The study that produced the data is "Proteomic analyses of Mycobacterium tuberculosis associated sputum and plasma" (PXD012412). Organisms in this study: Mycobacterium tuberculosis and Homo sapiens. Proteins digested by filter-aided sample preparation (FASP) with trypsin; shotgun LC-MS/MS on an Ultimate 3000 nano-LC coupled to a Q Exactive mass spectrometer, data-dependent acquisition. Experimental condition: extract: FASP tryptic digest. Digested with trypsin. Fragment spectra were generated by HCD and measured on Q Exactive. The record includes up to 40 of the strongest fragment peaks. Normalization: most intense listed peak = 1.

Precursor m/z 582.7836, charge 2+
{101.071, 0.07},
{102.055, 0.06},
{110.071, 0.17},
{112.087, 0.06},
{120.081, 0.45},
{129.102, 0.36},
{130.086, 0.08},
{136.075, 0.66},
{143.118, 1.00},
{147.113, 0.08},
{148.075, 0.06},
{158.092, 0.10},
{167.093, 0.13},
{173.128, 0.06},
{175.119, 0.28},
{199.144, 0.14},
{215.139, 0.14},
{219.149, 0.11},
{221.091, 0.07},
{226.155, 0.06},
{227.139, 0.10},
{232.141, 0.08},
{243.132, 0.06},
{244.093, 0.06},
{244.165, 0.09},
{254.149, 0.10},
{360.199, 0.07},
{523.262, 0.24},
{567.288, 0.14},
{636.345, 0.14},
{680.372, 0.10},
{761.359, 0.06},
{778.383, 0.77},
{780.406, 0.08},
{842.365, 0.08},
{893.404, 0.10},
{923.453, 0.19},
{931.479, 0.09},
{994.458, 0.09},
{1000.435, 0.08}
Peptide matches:
  [Carbamidomethyl]-LTDPNSAFSR	fairly confident, 90%
Modifications: carbamidomethylation on the N-terminus; Formula: C49H77N15O18; Monoisotopic mass: 1163.5571 Da; Precursor mass error: -3.8 ppm; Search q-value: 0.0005; Protein: Mucin-5B (MUC5B, Q9HC84); Location: 625-634; Neutral mass: 1163.553 Da
Ion assignments: imm(R-NH3) = 112.087, imm(F) = 120.081, a1 = 143.118, y1-NH3 = 158.092, y1 = 175.119, a2 = 244.165, b2-H2O = 254.149, y5 = 567.288, y7-NH3 = 761.359, y7 = 778.383, y8 = 893.404, y9 = 994.458